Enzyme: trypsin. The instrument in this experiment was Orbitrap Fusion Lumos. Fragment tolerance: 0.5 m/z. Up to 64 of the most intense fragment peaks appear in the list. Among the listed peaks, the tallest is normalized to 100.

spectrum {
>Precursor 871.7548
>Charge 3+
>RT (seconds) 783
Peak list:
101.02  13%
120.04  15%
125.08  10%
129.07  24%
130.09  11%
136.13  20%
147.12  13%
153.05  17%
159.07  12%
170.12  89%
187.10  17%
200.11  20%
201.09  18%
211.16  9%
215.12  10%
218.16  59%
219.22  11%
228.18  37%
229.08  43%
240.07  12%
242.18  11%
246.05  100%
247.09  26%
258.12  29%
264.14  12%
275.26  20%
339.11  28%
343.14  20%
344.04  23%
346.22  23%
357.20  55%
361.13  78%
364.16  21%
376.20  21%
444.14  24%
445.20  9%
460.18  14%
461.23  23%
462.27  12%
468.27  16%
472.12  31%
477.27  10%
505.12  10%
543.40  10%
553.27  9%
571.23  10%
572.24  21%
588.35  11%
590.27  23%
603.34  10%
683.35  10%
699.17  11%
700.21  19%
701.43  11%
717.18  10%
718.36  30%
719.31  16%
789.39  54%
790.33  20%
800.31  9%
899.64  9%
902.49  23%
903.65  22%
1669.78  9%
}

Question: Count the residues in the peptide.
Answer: Peptide length = 22 residues.

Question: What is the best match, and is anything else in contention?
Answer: NMDVQEVQYTFDLQLAQEDAKK, probability 99%

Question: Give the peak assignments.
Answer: 246.05 is b2, 361.13 is b3, 218.16 is a2, 789.39 is y7, 229.08 is b2-17, 718.36 is y6, 258.12 is y2-17, 444.14 is y4-17, 129.07 is y1-18, 346.22 is y3, 590.27 is y5, 461.23 is y4, 344.04 is b3-17, 902.49 is y8, 572.24 is y5-18 or y10^2+, 136.13 is imm(Y), 343.14 is b3-18, 275.26 is y2, 790.33 is y7 13C, 700.21 is b6-17, 719.31 is y6 13C, 120.04 is imm(F), 460.18 is b4, 147.12 is y1, 699.17 is b6-18, 588.35 is b5, 717.18 is b6, 571.23 is b5-17, 445.20 is y4-17 13C, 899.64 is y15^2+, 1669.78 is y14

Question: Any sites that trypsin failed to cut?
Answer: 1, after K21.

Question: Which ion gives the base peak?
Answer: The m/z 246.05 peak is b2, meaning the first 2 residues (NM), charge 1+.